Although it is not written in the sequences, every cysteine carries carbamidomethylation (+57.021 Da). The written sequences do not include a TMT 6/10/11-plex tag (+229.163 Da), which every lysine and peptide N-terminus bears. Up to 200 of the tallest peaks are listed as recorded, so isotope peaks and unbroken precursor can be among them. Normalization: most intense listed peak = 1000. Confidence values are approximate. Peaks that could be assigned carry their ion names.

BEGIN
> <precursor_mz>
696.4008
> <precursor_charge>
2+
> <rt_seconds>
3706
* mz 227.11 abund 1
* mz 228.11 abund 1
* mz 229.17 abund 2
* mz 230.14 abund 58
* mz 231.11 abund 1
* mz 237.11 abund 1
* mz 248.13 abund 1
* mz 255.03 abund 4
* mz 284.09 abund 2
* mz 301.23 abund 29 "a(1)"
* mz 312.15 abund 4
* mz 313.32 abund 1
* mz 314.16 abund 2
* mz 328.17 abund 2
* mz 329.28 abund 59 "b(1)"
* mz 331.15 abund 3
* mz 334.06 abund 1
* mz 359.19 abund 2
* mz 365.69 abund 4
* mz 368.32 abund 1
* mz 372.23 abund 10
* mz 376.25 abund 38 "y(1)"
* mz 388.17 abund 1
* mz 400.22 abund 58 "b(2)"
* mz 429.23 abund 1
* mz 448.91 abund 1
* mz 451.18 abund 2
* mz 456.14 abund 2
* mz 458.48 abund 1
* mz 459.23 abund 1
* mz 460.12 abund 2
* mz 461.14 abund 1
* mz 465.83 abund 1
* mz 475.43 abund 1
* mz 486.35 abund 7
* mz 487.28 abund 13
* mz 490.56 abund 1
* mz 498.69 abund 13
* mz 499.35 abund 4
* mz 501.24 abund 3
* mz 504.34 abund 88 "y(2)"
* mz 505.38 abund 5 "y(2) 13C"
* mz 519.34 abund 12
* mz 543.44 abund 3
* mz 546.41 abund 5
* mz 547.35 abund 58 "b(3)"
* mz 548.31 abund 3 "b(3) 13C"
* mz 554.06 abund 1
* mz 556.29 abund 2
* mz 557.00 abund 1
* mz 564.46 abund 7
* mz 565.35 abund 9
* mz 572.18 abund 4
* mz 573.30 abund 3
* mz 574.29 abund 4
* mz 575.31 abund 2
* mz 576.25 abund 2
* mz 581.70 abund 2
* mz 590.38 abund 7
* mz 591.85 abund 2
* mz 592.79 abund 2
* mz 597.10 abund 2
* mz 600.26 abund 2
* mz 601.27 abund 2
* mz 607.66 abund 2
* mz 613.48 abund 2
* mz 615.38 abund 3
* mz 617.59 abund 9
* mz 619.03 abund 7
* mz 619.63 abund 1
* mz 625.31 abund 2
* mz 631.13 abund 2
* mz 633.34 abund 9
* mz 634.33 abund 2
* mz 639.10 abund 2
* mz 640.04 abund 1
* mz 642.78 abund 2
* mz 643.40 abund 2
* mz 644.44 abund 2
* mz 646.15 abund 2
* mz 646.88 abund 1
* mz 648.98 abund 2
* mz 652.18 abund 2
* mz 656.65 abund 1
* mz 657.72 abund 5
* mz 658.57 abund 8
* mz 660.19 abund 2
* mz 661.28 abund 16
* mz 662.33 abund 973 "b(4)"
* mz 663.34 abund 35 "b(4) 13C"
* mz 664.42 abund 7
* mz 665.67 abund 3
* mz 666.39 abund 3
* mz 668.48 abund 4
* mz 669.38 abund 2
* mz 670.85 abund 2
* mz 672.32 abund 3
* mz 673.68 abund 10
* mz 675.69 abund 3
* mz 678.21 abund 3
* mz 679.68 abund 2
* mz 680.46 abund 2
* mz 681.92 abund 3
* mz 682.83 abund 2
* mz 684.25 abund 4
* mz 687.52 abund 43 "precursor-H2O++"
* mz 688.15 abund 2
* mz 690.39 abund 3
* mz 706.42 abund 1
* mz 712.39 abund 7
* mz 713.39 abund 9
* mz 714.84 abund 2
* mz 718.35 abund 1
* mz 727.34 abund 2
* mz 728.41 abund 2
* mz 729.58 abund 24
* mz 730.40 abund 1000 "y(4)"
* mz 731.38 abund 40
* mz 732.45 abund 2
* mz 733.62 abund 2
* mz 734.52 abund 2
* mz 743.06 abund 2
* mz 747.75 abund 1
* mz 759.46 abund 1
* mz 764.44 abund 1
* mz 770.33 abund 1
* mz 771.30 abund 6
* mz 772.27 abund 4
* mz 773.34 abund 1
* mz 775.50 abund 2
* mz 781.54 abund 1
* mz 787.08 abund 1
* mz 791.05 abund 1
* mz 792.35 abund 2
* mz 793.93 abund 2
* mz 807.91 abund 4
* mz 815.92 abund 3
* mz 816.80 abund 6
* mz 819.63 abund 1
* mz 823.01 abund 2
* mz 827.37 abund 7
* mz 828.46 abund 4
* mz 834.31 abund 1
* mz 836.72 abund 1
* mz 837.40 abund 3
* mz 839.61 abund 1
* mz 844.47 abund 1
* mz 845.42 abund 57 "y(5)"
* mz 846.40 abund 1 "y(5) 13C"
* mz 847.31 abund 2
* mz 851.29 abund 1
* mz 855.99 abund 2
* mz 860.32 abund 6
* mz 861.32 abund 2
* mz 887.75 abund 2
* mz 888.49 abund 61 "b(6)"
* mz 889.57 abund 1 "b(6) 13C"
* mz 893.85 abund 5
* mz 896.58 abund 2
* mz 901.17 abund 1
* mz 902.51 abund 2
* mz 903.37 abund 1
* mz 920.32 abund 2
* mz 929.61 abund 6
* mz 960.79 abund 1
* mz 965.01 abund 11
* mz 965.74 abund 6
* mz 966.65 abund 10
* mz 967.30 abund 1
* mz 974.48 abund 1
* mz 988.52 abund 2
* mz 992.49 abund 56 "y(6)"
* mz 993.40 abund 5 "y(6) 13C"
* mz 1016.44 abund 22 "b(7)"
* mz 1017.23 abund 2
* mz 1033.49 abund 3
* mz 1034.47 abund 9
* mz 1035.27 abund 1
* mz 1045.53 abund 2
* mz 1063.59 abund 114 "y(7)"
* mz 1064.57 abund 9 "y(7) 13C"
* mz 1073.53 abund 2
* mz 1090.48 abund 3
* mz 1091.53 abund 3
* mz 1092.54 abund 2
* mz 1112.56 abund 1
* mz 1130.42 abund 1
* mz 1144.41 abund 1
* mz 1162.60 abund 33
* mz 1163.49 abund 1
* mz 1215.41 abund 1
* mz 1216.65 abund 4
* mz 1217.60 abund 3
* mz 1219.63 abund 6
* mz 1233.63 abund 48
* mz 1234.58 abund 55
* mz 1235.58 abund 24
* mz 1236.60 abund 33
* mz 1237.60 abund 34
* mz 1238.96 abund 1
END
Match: VAFDPEQK
Match probability: 0.99
Mods: only the fixed ones; Error: +0.6 ppm; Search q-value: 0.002; From protein: Ribosomal RNA processing protein 1 homolog B (RRP1B, Q14684); Protein's organism: Homo sapiens; Residues whose order the peaks leave open: P5-E6

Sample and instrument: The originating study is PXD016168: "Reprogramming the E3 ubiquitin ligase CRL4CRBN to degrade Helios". Sample from Homo sapiens. Experimental condition: run type: fraction series; strain: Jurkat; material: cells; health: T-cell acute lymphoblastic leukemia cell line; time: 4 hours; tmt channels: vehicle (DMSO) x3, ALV1 1 µM, ALV2 1 µM; fraction: 6. Proteins were digested with trypsin. Instrument used: Orbitrap Fusion Lumos. Fragmentation used: CID. Fragment masses are of low resolution, good to about 0.5 m/z.